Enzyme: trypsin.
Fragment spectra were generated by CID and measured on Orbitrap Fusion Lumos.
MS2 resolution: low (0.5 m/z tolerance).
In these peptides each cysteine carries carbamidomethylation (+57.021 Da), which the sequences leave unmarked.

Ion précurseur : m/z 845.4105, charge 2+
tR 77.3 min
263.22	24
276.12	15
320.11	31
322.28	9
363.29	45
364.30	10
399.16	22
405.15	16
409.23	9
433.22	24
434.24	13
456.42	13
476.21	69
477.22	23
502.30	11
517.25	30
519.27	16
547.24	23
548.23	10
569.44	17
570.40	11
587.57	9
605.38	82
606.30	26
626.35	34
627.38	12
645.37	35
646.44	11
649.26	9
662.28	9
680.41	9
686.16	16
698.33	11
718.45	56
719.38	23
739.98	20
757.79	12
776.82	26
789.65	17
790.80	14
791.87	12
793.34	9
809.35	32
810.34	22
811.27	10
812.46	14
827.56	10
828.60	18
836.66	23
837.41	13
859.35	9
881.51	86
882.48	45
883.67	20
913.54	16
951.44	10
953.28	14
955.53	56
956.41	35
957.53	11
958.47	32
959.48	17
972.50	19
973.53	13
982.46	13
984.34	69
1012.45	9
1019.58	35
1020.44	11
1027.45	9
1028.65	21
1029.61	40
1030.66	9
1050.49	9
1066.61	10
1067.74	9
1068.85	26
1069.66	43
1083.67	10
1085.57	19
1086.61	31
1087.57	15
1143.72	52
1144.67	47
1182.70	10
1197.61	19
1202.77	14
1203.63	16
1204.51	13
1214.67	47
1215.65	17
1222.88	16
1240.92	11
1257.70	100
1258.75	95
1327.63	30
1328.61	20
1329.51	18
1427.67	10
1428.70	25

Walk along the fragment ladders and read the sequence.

Neutral precursor mass: 1688.806 Da, from m/z 845.4105 at charge 2+.

y series | from C-terminus | start H2O + H+ (19.018):
y2 276.12: +257.10 = a mass that would fit A + W, or C(+57.02) + P, or E + K/Q, or R + T
y3 363.29: +87.17 = S
y4 476.21: +112.92 = L/I
y5 605.38: +129.17 = E
y6 718.45: +113.07 = L/I
y7 881.51: +163.06 = Y
y8 1028.65: +147.14 = F
y9 1143.72: +115.07 = D
y10 1257.70: +113.98 = N
y12 1427.67: +169.97 = a mass that would fit A + V, or G + L/I
The last y ion falls 262.14 short of MH+, which corresponds to a mass that would fit D + F, or D + M(+15.99), or M + M, or V + Y

We read the b series from the N-terminus, starting from a proton (1.007):
b2 263.22: +262.21 = a mass that would fit D + F, or D + M(+15.99), or M + M, or V + Y
b3 320.11: +56.89 = G
b4 433.22: +113.11 = L/I
b5 547.24: +114.02 = N
b6 662.28: +115.04 = D
b7 809.35: +147.07 = F
b8 972.50: +163.15 = Y
b9 1085.57: +113.07 = L/I
b10 1214.67: +129.10 = E
b11 1327.63: +112.96 = L/I
The gap from the last b ion to the whole peptide (MH+, less water) is 344.17, which corresponds to a stretch that the mass alone does not identify

Partial sequence: [gap 262.21]GLNDFYLELS[gap 257.10]. Leu and Ile weigh the same, so both are written L.

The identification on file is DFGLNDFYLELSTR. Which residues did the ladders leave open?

262.21 Da is DF, whose residues add up to 262.095.
257.10 Da is TR, whose residues add up to 257.149.
The peptide's calculated mass is 1688.805 Da.

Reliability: 0.99
Fragment assignments: 1257.70: y10, 1258.75: y10 13C, 881.51: y7, 605.38: y5, 476.21: y4, 718.45: y6, 1143.72: y9, 1144.67: y9 13C, 1214.67: b10, 363.29: y3, 882.48: y7 13C, 645.37: b6-NH3, 809.35: b7, 320.11: b3, 1327.63: b11, 606.30: y5 13C, 263.22: b2, 433.22: b4, 547.24: b5, 719.38: y6 13C, 477.22: y4 13C, 836.66: parent-H2O^2, 1028.65: y8, 1328.61: b11 13C, 1085.57: b9, 972.50: b8, 1215.65: b10 13C, 519.27: a5, 276.12: y2, 973.53: b8 13C, 646.44: b6-NH3 13C, 364.30: y3 13C, 1427.67: y12, 548.23: b5 13C, 662.28: b6